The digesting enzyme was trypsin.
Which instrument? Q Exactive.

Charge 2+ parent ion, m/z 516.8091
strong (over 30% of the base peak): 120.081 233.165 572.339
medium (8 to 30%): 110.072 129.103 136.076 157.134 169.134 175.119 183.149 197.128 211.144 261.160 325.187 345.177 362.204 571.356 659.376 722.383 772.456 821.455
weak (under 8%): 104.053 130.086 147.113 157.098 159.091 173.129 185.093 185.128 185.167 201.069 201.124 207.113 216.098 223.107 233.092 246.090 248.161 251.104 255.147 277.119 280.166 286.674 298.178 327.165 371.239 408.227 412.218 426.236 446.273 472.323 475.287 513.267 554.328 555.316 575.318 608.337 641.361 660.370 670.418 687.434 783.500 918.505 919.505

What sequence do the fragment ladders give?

The precursor at m/z 516.8091, charge 2+, has a neutral mass of 1031.604 Da.

The y ladder begins at 19.018 (water plus a proton) and is read from the C-terminus:
y1 147.113: +128.095 = K
y2 248.161: +101.048 = T
y3 362.204: +114.043 = N
y4 475.287: +113.083 = L/I
y5 572.339: +97.052 = P
y6 659.376: +87.037 = S
y7 772.456: +113.080 = L/I
End of the y ladder to MH+: 260.15 = maybe F + L/I; order not shown

Putting the steps together: (260.15 Da)LSPLNTK. This is not a full sequence. Leu and Ile weigh the same, so both are written L.

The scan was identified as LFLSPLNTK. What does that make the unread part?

260.15 Da is LF, whose residues add up to 260.152.
The whole peptide comes to 1031.602 Da, against 1031.604 measured.

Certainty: very high, 99%
Peak identities:
mz,ion
147.113,y1
248.161,y2
362.204,y3
475.287,y4
572.339,y5
286.674,y5++
659.376,y6
772.456,y7
261.160,b2
129.103,y1-H2O
130.086,y1-NH3
345.177,y3-NH3
554.328,y5-H2O
555.316,y5-NH3
641.361,y6-H2O
233.165,a2
157.098,internal SP-CO
173.129,internal LS-CO
183.149,internal PL-CO
185.093,internal SP
201.124,internal LS
211.144,internal PL
216.098,internal NT
280.166,internal LSP-H2O
298.178,internal LSP
325.187,internal PLN
412.218,internal SPLN
426.236,internal PLNT
120.081,imm(F)